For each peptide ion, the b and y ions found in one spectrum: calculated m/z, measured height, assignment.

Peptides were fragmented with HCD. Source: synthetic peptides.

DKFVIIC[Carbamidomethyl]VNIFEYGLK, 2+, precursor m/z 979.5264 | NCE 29
147.113 85 = y1+
244.129 302 = b2+
317.218 123 = y3+
391.198 474 = b3+
480.282 249 = y4+
490.266 642 = b4+
603.350 442 = b5+
609.324 89 = y5+
716.434 308 = b6+
756.393 175 = y6+
869.477 69 = y7+
876.465 145 = b7+
922.013 47 = y15++
975.533 63 = b8+
983.520 330 = y8+
1082.588 187 = y9+
1202.660 62 = b10+
1242.619 939 = y10+
1355.703 999 = y11+
1468.787 815 = y12+
1567.855 318 = y13+
1714.924 139 = y14+

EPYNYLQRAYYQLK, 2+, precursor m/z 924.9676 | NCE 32
147.113 610 = y1+
227.103 87 = b2+
260.197 871 = y2+
388.255 324 = y3+
390.166 19 = b3+
504.209 90 = b4+
535.293 18 = y8++
551.319 464 = y4+
568.280 104 = b9++
649.812 91 = b10++
667.272 80 = b5+
673.367 50 = y10++
714.382 205 = y5+
730.388 201 = y11++
731.344 177 = b11++
780.356 66 = b6+
785.419 136 = y6+
795.373 258 = b12++
811.920 184 = y12++
851.915 172 = b13++
860.446 999 = y13++
908.415 27 = b7+
941.520 290 = y7+
1064.516 127 = b8+
1069.579 393 = y8+
1135.553 148 = b9+
1182.663 470 = y9+
1298.616 332 = b10+
1345.726 287 = y10+
1459.769 194 = y11+
1461.680 319 = b11+
1589.738 202 = b12+
1622.833 96 = y12+
1702.822 56 = b13+

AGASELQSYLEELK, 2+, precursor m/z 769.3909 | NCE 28
129.066 158 = b2+
147.113 814 = y1+
200.103 251 = b3+
260.197 496 = y2+
287.135 222 = b4+
389.239 240 = y3+
416.178 311 = b5+
518.282 369 = y4+
529.262 373 = b6+
631.366 382 = y5+
794.429 410 = y6+
881.461 971 = y7+
1009.520 999 = y8+
1122.604 787 = y9+
1251.647 329 = y10+
1278.585 246 = b12+
1409.716 208 = y12+

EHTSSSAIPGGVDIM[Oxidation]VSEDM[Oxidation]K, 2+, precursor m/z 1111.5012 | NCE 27
267.109 145 = b2+
294.148 89 = y2+
368.156 78 = b3+
409.175 22 = y3+
455.188 37 = b4+
542.221 40 = b5+
625.250 77 = y5+
629.253 42 = b6+
700.290 265 = b7+
724.318 27 = y6+
813.374 829 = b8+
871.354 50 = y7+
910.427 24 = b9+
984.438 59 = y8+
1099.465 49 = y9+
1123.538 30 = b12+
1238.565 29 = b13+
1312.576 23 = y12+
1409.629 999 = y13+
1522.713 71 = y14+
1593.750 23 = y15+
1680.782 23 = y16+
1854.846 22 = y18+
1955.894 19 = y19+

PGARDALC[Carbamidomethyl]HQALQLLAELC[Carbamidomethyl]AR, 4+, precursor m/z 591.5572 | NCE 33
155.081 8 = b2+
175.119 39 = y1+
203.597 10 = y3++
246.156 46 = y2+
249.127 3 = b5++
260.139 24 = y4++
324.660 5 = y5++
360.179 17 = y6++
369.510 32 = b10+++
393.189 70 = b11+++
406.187 179 = y3+
416.721 11 = y7++
430.884 39 = b12+++
473.570 186 = b13+++
489.732 23 = b9++
497.247 14 = b5+
511.265 19 = b14+++
519.271 295 = y4+
537.292 4 = y9++
553.762 157 = b10++
568.284 4 = b6+
589.280 296 = b11++
645.822 422 = b12++
648.313 357 = y5+
661.336 6 = y17+++
681.368 17 = b7+
709.852 999 = b13++
719.350 740 = y6+
766.394 497 = b14++
822.936 75 = b15++
832.435 134 = y7+
841.398 13 = b8+
858.454 31 = b16++
922.975 26 = b17++
945.519 41 = y8+
978.457 22 = b9+
1073.577 4 = y9+
1106.516 8 = b10+
1177.553 3 = b11+

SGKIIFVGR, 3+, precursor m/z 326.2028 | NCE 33
145.061 39 = b2+
175.119 619 = y1+
232.140 828 = y2+
273.156 292 = b3+
331.209 999 = y3+
386.240 710 = b4+
478.277 480 = y4+
499.324 186 = b5+
591.361 85 = y5+
646.392 45 = b6+
704.445 70 = y6+

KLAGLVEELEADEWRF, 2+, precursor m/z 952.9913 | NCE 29
166.086 454 = y1+
242.186 266 = b2+
313.223 425 = b3+
322.187 243 = y2+
370.245 206 = b4+
483.329 740 = b5+
508.267 562 = y3+
582.397 739 = b6+
637.309 741 = y4+
711.440 485 = b7+
752.336 328 = y5+
823.373 559 = y6+
840.483 341 = b8+
870.452 999 = b15++
1065.500 463 = y8+
1268.673 314 = b12+
1323.585 635 = y10+
1422.654 571 = y11+

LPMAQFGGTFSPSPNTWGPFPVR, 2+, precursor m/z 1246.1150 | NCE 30
175.119 166 = y1+
211.144 206 = b2+
342.185 140 = b3+
371.240 238 = y3+
413.222 246 = b4+
541.280 362 = b5+
615.361 148 = y5+
672.383 462 = y6+
688.349 191 = b6+
745.370 64 = b7+
802.392 27 = b8+
858.462 153 = y7+
903.439 82 = b9+
959.510 91 = y8+
1040.008 18 = y19++
1050.508 68 = b10+
1073.553 20 = y9+
1137.540 92 = b11+
1170.605 360 = y10+
1189.573 53 = y22++
1257.637 100 = y11+
1354.690 999 = y12+
1441.722 419 = y13+
1588.791 220 = y14+
1689.838 79 = y15+
1746.860 66 = y16+
1803.881 186 = y17+
1950.950 75 = y18+